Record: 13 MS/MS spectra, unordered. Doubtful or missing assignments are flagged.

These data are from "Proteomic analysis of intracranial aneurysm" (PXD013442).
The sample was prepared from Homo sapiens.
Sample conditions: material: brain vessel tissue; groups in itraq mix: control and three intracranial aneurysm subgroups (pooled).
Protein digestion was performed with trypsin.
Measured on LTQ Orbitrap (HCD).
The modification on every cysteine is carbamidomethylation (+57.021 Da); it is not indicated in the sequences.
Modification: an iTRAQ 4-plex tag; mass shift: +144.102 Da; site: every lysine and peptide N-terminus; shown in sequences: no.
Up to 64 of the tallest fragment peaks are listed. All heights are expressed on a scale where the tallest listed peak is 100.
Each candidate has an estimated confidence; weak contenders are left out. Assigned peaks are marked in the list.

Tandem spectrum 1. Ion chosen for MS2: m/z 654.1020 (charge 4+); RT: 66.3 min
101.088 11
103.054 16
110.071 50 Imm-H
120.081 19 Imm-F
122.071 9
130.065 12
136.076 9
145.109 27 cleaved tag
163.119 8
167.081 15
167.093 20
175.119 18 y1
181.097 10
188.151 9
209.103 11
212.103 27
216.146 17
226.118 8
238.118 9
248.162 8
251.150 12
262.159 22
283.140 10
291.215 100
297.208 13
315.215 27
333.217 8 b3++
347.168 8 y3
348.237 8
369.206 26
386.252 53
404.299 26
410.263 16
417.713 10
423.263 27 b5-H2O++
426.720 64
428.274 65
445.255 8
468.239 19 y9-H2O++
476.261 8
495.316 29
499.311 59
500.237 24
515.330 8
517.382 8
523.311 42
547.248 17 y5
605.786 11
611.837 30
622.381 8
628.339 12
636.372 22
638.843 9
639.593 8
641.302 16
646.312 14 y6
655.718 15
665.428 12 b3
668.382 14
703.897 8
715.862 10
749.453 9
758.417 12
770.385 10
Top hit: KTFPTVNPTTGEVIGHVAEGDR
Conf.: tentative, 60%
Close rivals: other [tentative, 40%]

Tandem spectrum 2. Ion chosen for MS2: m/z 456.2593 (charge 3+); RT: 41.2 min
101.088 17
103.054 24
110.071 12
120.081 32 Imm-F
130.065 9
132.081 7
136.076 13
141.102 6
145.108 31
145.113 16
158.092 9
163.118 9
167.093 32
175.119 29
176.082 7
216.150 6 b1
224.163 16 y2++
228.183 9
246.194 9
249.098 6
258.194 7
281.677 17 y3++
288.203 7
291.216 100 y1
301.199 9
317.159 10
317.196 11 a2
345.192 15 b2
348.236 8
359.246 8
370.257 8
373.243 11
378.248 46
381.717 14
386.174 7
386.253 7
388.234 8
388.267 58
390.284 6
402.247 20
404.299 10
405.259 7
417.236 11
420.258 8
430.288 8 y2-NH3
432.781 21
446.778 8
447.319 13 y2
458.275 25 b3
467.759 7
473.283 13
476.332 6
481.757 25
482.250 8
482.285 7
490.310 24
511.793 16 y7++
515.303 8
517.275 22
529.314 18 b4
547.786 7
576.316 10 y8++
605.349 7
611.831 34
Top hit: AEIAFEDRK
Conf.: confident, 99%
Close rivals: n/a
PTMs: only the fixed ones | Formula: C55[13C]6H99N15[15N]2O18 | Share of listed intensity explained: 29% | Bond coverage: 7 of 8

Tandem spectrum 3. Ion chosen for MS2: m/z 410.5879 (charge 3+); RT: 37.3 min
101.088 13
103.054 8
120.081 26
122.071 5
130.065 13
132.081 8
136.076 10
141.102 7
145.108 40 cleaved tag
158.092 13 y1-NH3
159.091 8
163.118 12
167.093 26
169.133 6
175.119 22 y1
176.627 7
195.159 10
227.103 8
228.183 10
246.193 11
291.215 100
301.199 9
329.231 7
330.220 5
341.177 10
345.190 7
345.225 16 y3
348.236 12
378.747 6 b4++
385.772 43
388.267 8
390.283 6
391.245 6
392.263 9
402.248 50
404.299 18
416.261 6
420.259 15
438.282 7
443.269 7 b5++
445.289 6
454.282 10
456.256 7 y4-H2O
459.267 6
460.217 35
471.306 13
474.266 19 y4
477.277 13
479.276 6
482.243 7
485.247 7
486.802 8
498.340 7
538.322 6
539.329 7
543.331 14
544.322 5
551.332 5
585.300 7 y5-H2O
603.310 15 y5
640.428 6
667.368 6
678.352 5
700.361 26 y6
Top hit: KLPEELGR
Conf.: confident, 99%
Close rivals: n/a
PTMs: only the fixed ones | Formula: C49[13C]6H96N14[15N]2O15 | Share of listed intensity explained: 21% | Bond coverage: 5 of 7

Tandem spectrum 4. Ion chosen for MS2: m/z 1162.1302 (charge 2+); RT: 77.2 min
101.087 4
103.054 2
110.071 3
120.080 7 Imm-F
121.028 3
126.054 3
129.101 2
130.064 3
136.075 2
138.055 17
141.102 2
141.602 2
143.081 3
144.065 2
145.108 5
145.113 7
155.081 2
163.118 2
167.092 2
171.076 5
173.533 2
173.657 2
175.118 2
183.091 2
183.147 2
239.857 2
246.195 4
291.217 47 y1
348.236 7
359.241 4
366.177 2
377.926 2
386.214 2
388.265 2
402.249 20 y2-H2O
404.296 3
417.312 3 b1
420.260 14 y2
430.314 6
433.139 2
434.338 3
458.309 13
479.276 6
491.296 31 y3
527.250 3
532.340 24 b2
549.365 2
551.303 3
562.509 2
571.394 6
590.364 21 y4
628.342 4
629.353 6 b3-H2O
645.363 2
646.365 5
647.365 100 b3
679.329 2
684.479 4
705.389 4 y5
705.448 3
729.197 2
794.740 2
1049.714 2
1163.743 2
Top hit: KDDPLTNLNTAFDVAEK
Conf.: confident, 99%
Close rivals: n/a
PTMs: only the fixed ones | Formula: C94[13C]9H167N24[15N]3O33 | Share of listed intensity explained: 60% | Bond coverage: 8 of 16

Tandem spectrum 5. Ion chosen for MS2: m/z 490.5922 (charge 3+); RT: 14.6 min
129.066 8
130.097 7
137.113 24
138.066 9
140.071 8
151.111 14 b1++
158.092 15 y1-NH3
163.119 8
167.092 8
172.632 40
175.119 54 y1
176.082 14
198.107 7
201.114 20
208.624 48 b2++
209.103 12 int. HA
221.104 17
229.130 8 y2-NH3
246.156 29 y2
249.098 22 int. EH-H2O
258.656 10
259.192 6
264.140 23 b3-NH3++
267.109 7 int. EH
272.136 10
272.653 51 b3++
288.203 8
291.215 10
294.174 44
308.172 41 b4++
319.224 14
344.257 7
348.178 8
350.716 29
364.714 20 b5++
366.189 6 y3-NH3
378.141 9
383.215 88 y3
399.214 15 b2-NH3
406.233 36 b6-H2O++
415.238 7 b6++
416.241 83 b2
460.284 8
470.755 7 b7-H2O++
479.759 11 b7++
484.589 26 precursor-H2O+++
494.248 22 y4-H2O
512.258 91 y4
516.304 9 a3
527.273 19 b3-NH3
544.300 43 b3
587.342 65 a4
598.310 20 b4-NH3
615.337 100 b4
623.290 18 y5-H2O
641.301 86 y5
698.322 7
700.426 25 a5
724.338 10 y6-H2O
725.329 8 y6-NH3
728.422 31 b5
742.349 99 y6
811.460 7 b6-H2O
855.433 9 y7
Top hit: RDQALTEEHAR
Conf.: confident, 99%
Close rivals: n/a
PTMs: only the fixed ones | Formula: C57[13C]3H100N21[15N]O21 | Share of listed intensity explained: 79% | Bond coverage: 10 of 10

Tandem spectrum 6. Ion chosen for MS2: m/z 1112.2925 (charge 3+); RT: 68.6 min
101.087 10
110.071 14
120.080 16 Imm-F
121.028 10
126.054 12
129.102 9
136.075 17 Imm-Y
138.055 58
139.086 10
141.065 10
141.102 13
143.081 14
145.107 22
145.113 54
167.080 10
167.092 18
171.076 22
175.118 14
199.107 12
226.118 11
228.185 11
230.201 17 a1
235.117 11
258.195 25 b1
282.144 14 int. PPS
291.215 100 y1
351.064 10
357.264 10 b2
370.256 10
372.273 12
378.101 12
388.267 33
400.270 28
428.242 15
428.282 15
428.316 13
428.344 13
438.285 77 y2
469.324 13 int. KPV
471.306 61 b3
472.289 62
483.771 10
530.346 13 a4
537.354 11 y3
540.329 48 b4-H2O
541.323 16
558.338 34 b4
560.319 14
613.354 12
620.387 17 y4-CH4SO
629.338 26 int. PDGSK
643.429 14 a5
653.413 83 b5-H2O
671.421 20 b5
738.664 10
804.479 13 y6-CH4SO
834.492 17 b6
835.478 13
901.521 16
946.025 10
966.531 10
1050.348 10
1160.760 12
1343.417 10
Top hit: LVNSLYPDGSKPVKVPENPPSM[Oxidation]VFK
Conf.: fairly confident, 90%
Close rivals: n/a
PTMs: oxidation on M22 | Formula: C142[13C]12H248N34[15N]4O41S | Share of listed intensity explained: 48% | Bond coverage: 9 of 24

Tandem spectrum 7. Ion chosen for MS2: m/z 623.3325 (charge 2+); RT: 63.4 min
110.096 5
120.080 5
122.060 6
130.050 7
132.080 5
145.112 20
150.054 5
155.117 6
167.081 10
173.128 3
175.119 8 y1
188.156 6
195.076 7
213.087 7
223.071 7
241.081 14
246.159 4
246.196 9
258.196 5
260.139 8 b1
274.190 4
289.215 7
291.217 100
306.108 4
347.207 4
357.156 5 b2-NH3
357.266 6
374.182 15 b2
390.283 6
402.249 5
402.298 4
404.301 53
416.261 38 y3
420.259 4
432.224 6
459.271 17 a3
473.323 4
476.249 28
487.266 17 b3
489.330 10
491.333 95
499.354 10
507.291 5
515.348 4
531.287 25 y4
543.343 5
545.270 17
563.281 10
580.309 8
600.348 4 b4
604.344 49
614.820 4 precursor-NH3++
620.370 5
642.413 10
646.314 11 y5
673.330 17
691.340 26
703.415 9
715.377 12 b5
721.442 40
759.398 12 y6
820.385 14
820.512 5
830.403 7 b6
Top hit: DNLLDDLQR
Conf.: confident, 99%
Close rivals: n/a
PTMs: only the fixed ones | Formula: C49[13C]3H88N15[15N]O19 | Share of listed intensity explained: 21% | Bond coverage: 7 of 8

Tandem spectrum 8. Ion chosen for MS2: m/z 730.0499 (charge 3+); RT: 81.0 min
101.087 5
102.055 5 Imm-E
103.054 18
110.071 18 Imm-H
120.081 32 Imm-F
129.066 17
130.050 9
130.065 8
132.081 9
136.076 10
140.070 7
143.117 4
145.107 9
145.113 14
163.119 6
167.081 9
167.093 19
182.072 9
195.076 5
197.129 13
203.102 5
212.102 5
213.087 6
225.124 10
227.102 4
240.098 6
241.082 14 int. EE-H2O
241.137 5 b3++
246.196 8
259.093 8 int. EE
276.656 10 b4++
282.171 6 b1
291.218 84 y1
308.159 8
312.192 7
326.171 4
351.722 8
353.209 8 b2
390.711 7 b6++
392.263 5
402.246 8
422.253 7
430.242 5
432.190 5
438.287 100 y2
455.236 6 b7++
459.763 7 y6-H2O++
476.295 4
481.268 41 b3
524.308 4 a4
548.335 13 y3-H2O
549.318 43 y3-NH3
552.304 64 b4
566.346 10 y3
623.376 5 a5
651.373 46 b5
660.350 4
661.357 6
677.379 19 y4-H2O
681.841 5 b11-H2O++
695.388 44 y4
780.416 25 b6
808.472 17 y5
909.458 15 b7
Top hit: HAQAVEELTEQLEQFK
Conf.: confident, 99%
Close rivals: n/a
PTMs: only the fixed ones | Formula: C91[13C]6H154N24[15N]2O31 | Share of listed intensity explained: 70% | Bond coverage: 12 of 15

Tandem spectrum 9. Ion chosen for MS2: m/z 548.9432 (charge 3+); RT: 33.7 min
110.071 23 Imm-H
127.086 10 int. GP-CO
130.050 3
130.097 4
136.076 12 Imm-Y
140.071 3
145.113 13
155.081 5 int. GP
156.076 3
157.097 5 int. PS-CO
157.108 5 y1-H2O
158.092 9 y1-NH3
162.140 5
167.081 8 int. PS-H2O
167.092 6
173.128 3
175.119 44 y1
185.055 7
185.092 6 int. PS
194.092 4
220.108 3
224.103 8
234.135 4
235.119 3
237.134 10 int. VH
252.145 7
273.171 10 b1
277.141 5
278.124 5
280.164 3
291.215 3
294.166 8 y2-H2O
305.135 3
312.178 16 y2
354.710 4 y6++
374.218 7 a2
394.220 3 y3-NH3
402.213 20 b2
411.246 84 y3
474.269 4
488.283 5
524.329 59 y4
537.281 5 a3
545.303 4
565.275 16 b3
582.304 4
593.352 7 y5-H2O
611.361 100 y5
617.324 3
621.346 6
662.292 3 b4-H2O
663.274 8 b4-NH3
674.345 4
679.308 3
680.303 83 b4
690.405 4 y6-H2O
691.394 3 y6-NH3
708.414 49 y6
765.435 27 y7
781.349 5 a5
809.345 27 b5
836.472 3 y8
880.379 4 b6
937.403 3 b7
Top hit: QEYDEAGPSIVHR
Conf.: confident, 99%
Close rivals: n/a
PTMs: only the fixed ones | Formula: C68[13C]3H109N20[15N]O24 | Share of listed intensity explained: 84% | Bond coverage: 12 of 12

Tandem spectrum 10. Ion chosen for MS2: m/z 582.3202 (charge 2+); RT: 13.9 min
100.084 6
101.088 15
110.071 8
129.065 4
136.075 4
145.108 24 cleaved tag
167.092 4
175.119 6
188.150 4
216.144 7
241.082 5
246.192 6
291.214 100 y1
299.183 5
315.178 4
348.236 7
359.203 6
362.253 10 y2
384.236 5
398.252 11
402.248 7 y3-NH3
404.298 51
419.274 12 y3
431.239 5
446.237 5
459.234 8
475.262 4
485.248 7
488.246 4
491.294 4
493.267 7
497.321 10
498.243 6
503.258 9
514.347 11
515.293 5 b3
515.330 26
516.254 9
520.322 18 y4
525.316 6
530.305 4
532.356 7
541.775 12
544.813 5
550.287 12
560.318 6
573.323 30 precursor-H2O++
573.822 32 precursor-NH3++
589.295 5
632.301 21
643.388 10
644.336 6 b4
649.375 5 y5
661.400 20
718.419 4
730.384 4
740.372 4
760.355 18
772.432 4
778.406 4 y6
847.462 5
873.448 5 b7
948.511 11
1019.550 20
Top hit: LQEETGAK
Conf.: leaning, 75%
Close rivals: other [doubtful, 25%]

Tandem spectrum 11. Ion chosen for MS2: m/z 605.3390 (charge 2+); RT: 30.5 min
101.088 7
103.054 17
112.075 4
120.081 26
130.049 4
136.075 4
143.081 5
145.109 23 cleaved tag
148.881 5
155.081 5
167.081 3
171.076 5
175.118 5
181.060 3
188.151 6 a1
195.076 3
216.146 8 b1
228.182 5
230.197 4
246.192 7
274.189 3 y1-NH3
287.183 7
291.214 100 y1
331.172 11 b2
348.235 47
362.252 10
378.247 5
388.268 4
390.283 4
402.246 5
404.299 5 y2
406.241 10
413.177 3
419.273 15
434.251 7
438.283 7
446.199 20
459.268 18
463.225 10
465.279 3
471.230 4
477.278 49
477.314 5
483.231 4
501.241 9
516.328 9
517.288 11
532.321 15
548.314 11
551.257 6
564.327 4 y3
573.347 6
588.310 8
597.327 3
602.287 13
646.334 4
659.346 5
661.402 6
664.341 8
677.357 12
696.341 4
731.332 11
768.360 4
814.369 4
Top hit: ADTTICLK
Conf.: tentative, 50%
Close rivals: other [tentative, 50%]

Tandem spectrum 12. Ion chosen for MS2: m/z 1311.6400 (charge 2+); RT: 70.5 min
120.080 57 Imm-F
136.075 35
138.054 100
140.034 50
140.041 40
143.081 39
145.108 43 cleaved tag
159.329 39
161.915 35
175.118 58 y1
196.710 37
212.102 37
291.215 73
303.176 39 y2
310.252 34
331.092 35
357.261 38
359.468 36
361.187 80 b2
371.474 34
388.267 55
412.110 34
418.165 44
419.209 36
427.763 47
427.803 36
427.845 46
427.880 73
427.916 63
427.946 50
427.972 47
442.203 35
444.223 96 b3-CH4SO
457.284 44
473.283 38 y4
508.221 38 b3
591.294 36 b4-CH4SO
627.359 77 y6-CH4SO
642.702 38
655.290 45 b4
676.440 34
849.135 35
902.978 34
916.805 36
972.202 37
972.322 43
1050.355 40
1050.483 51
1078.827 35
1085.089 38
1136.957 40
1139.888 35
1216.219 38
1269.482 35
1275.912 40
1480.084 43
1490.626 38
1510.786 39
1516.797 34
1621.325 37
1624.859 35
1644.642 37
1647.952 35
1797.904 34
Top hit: TDM[Oxidation]FQTVDLFEGKDM[Oxidation]AAVQR
Conf.: fairly confident, 90%
Close rivals: n/a
PTMs: oxidation on M3 and oxidation on M15 | Formula: C107[13C]6H180N28[15N]2O37S2 | Share of listed intensity explained: 22% | Bond coverage: 6 of 19

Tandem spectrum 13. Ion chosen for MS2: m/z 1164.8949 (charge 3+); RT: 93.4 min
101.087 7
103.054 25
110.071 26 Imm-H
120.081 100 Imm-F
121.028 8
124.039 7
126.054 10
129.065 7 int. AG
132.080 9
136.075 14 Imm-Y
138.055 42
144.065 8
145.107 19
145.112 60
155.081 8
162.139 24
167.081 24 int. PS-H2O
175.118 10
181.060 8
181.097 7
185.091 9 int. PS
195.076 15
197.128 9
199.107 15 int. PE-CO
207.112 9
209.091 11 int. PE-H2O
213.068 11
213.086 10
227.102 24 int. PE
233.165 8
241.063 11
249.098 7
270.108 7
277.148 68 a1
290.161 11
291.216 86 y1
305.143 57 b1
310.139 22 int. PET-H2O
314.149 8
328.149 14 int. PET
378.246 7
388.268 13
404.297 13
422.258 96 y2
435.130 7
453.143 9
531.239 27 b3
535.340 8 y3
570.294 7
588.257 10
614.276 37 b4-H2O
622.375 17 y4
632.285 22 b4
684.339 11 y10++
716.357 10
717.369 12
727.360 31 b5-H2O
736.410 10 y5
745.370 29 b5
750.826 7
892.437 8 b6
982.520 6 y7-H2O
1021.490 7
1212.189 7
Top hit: CPETLFQPSFIGM[Oxidation]ESAGIHETTYNSIMK
Conf.: fairly confident, 90%
Close rivals: n/a
PTMs: oxidation on M13 | Formula: C148[13C]6H238N36[15N]2O48S3 | Share of listed intensity explained: 63% | Bond coverage: 11 of 27